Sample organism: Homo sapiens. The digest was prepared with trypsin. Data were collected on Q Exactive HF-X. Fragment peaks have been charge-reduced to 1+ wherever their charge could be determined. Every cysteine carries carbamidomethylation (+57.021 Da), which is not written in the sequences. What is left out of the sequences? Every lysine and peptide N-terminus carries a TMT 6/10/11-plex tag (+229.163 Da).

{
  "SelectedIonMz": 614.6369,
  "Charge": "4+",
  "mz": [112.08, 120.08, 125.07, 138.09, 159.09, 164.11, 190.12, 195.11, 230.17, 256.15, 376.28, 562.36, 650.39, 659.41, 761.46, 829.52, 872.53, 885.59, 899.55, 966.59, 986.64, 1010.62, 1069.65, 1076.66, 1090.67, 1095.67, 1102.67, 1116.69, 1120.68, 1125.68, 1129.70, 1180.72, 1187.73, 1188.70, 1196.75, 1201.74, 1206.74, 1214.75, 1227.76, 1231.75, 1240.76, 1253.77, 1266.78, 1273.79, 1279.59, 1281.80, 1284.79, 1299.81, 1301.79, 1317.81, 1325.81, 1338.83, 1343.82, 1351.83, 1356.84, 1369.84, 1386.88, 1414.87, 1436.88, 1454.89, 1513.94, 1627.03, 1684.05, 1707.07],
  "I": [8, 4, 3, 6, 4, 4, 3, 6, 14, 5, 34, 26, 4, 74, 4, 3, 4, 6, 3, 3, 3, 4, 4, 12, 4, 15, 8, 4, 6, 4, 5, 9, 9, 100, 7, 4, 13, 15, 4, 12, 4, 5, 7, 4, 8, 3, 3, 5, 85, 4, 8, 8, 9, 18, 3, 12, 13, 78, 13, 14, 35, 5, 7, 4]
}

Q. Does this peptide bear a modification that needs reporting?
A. None to report.

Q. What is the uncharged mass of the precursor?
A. From (m/z − 1.00728) × 4 we get 2454.518 Da.

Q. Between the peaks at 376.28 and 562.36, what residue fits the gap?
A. Taking the difference yields 186.08, in agreement with tryptophan (W), residue mass 186.08.

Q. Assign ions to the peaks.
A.
ion	m/z
immonium W	159.09
intact tag	230.17
y1	376.28
y2	562.36
y3	659.41
y5	829.52
b4	885.59
b5	986.64
y15-NH3^2	1069.65
b7	1188.70
a8	1273.79
b8	1301.79
a9	1386.88
b9	1414.87
b10	1513.94
b11	1627.03
b12	1684.05

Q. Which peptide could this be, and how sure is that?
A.
1. AVQKTSDLIVLGLPWK: 99%